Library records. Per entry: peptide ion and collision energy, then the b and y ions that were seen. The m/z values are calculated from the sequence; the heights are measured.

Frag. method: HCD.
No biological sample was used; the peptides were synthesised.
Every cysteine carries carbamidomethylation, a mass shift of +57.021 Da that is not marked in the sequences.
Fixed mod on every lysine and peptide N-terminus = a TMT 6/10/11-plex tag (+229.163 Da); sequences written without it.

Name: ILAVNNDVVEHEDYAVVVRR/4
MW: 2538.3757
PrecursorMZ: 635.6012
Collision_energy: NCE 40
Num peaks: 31
175.119 33 y1
265.182 1 y4++
314.716 1 y5++
331.220 2 y2
343.254 25 b1
350.235 1 y6++
415.223 7 y10+++
430.288 3 y3
431.767 17 y7++
456.338 45 b2
489.280 6 y8++
491.260 1 y12+++
527.375 100 b3
553.801 11 y9++
622.331 22 y10++
626.444 40 b4
686.852 14 y11++
699.462 3 y6
736.386 21 y12++
740.487 19 b5
785.920 8 y13++
839.436 2 b13++
843.434 3 y14++
854.530 3 b6
862.526 12 y7
900.455 2 y15++
957.477 2 y16++
969.557 20 b7
977.553 5 y8
1068.625 2 b8
1106.595 3 y9

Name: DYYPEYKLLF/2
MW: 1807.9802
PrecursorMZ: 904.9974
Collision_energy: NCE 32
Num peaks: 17
345.197 33 b1
508.260 39 b2
569.839 1 y7++
671.324 73 b3
709.374 66 b7++
749.512 13 y4
765.916 89 b8++
768.377 3 b4
822.458 100 b9++
897.419 19 b5
912.576 22 y5
1041.618 3 y6
1060.483 11 b6
1138.671 83 y7
1301.734 20 y8
1417.740 1 b7
1464.798 19 y9

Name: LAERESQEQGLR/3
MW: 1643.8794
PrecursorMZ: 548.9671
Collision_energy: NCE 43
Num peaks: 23
175.119 100 y1
288.203 6 y2
343.254 34 b1
345.224 25 y3
350.221 18 b4++
414.291 44 b2
414.742 8 b5++
458.258 9 b6++
473.283 40 y4
522.288 19 b7++
543.334 29 b3
551.784 16 y9++
586.809 33 b8++
602.326 22 y5
616.305 2 y10++
650.838 23 b9++
651.823 14 y11++
679.349 29 b10++
730.384 12 y6
735.891 13 b11++
817.416 20 y7
946.459 12 y8
1172.611 2 b8

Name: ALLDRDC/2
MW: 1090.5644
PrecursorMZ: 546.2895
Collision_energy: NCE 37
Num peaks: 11
179.048 40 y1
294.075 32 y2
301.207 44 b1
399.755 39 b5++
414.291 65 b2
450.177 88 y3
457.269 88 b6++
527.375 54 b3
642.402 100 b4
678.288 14 y5
791.372 29 y6

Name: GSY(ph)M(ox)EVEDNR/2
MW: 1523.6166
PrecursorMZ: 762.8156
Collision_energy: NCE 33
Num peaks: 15
175.119 10 y1
287.192 5 b1
289.162 100 y2
374.224 2 b2
404.189 10 y3
533.231 6 y4
617.253 2 b3
632.300 7 y5
761.342 2 y6
764.289 1 b4
893.331 5 b5
992.400 3 b6
1121.442 3 b7
1236.469 13 b8
1350.512 2 b9

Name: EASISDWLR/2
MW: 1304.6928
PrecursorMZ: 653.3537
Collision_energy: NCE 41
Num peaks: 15
175.119 88 y1
288.203 10 y2
359.213 37 b1
430.250 21 b2
474.282 100 y3
517.282 47 b3
589.309 4 y4
630.366 19 b4
676.341 5 y5
717.398 12 b5
789.425 3 y6
832.425 94 b6
876.457 6 y7
947.495 16 y8
1018.504 6 b7

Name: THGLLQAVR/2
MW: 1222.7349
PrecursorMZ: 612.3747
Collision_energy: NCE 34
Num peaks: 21
175.119 100 y1
274.187 7 y2
319.695 26 b4++
331.218 67 b1
345.224 10 y3
376.237 23 b5++
440.266 83 b6++
447.269 26 y8++
468.277 31 b2
473.283 8 y4
475.785 74 b7++
525.298 26 b3
586.367 19 y5
638.382 42 b4
699.451 11 y6
751.466 37 b5
756.473 63 y7
879.525 25 b6
893.532 76 y8
950.562 32 b7
1049.630 33 b8

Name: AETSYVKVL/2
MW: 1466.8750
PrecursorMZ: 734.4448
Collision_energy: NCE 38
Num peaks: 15
231.170 6 y2
301.207 29 b1
430.250 37 b2
531.298 17 b3
588.428 37 y3
618.330 30 b4
619.363 100 b7++
668.897 45 b8++
687.497 16 y4
781.393 38 b5
850.560 9 y5
880.461 39 b6
937.592 13 y6
1038.640 17 y7
1167.682 13 y8

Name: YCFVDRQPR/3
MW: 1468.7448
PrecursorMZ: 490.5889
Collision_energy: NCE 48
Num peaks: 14
136.589 1 y2++
175.119 79 y1
272.172 59 y2
278.669 45 y4++
385.717 4 y6++
393.234 97 b1
400.230 29 y3
459.251 3 y7++
535.768 3 b6++
553.264 100 b2
556.331 6 y4
700.333 17 b3
799.401 3 b4
914.428 6 b5

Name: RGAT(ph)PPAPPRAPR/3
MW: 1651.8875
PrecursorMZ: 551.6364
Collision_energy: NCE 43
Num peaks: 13
175.119 94 y1
222.150 12 b2++
272.172 15 y2
343.209 20 y3
347.211 57 y6++
386.271 25 b1
431.256 48 y8++
479.783 100 y9++
499.310 19 y4
596.363 15 y5
693.415 33 y6
861.505 23 y8
958.558 14 y9

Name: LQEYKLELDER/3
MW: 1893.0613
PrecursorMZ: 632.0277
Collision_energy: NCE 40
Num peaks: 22
175.119 32 y1
304.162 100 y2
343.254 12 b1
419.188 2 y3
471.313 9 b2
532.273 5 y4
560.842 14 b5++
566.332 1 y7++
600.355 11 b3
617.384 7 b6++
647.864 3 y8++
661.315 2 y5
681.905 15 b7++
712.385 2 y9++
738.447 3 b8++
763.419 7 b4
774.399 4 y6
776.414 5 y10++
795.961 27 b9++
860.482 5 b10++
1131.657 1 y7
1423.763 1 y9

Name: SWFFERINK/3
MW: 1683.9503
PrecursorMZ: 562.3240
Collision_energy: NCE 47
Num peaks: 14
317.202 99 b1
376.276 67 y1
380.256 18 y4++
444.777 3 y5++
490.319 91 y2
503.282 100 b2
518.311 7 y6++
541.785 17 b6++
591.845 6 y7++
603.403 41 y3
650.350 95 b3
684.885 5 y8++
797.418 28 b4
926.461 18 b5

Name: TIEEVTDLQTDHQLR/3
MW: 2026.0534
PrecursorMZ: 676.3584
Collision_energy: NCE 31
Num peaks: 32
175.119 14 y1
277.164 15 y4++
288.203 9 y2
331.218 8 b1
334.677 2 y5++
385.201 11 y6++
416.262 13 y3
444.302 10 b2
449.230 8 y7++
505.773 32 y8++
553.320 43 y4
563.286 14 y9++
573.345 26 b3
613.810 17 y10++
663.344 2 y11++
668.347 29 y5
702.387 100 b4
769.395 73 y6
801.456 53 b5
806.407 6 b12++
870.436 11 b13++
897.454 61 y7
902.503 15 b6
926.978 7 b14++
1010.538 16 y8
1017.530 95 b7
1125.565 20 y9
1130.614 18 b8
1226.612 16 y10
1258.673 3 b9
1325.681 2 y11
1474.747 3 b11